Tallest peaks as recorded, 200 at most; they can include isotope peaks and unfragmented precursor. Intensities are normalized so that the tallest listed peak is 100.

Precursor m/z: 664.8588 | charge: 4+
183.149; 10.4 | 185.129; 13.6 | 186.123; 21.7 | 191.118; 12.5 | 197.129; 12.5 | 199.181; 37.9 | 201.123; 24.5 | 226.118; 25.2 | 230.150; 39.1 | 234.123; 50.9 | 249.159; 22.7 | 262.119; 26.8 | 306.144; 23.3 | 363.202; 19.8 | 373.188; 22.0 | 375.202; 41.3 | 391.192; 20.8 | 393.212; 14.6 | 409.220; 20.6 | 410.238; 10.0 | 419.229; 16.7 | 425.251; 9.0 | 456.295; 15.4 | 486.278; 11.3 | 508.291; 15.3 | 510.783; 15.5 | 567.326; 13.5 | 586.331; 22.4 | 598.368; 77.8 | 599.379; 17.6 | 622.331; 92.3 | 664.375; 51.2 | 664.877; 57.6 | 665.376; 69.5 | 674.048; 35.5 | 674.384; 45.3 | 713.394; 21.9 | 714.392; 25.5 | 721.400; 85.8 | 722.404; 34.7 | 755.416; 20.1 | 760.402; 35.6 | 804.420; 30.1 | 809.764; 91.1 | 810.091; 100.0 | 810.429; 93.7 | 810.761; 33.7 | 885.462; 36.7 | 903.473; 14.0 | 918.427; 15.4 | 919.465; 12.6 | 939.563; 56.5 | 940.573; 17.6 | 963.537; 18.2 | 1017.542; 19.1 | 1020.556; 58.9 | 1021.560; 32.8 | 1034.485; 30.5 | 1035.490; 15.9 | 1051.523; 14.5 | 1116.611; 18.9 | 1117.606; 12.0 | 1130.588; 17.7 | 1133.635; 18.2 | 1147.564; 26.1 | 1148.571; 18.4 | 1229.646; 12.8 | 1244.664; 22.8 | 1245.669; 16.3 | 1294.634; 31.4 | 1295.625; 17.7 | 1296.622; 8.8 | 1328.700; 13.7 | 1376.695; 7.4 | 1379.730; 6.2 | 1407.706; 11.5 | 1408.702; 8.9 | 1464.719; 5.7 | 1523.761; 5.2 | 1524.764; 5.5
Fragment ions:
y3 +FSR	409.22
y4 +V	508.29
y5 +N	622.33
y6 +V	721.40
y7 2+ +K	425.25
y8 +N	963.54
y9 +G	1020.56
y9 2+	510.78
y10 +I	1133.64
y10 2+	567.33
y17 3+	674.05
y19 3+ +ED	755.42
y20 3+ +Y	809.76
b2 +TK	230.15
b3 +Y	393.21
b11	1376.70
b12 +F	1523.76
y10-NH3	1116.61
b3-H2O	375.20
b9-H2O	1130.59
y17 3+ isotope	674.38
y6 isotope	722.40
y20 3+ isotope	810.09
y20 3+ 2nd isotope	810.43
y20 3+ 3rd isotope	810.76
y9 isotope	1021.56
y10-NH3 isotope	1117.61
b12 isotope	1524.76
Candidate: TKYEDLRLEDLFIGNKVNVFSR, confident, 99%
Modifications: none
Molecular formula: C120H190N32O36
Precursor mass error: +1.5 ppm
Share of listed intensity explained: 45%
Bond coverage: 12 of 21
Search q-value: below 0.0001
Species: Mus musculus

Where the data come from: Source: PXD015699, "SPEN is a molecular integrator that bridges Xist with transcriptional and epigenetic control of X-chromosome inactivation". Species of origin: Mus musculus. Sample conditions: material: nuclear extract; extract: GFP-trap immunoprecipitate. The protease used was trypsin. Acquisition details: instrument Q Exactive HF-X, fragmentation HCD.